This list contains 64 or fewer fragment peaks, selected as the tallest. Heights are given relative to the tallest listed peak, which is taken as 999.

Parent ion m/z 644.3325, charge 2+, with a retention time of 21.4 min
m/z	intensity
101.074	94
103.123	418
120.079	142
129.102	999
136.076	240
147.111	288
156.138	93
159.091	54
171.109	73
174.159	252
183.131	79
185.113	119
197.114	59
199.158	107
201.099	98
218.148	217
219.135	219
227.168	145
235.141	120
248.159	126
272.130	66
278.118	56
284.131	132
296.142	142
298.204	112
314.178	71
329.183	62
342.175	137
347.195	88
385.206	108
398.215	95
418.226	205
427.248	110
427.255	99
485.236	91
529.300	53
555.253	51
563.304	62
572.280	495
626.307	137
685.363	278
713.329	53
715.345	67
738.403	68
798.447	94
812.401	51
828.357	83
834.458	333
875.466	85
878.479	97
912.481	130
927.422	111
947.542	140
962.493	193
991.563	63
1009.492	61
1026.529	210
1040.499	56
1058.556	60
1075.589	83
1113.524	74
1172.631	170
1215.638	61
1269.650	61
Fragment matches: y1-H2O = 129.102, immonium Y = 136.076, y1 = 147.111, y2 = 248.159, b6 = 713.329, y6 = 738.403, b7 = 828.357, y7 = 875.466, b8 = 927.422, y8 = 962.493, b9 = 1040.499, y9-NH3 = 1058.556, y9 = 1075.589, y10 = 1172.631
Suggested sequence: DPLSHYDVITK (confidence 99%)
PTMs: none
Chemical formula: C58H90N14O19
Precursor mass error: -0.2 ppm
Bond coverage: 10 of 10
Precursor neutral mass: 1286.650 Da

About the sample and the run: Proteolytic enzyme: trypsin.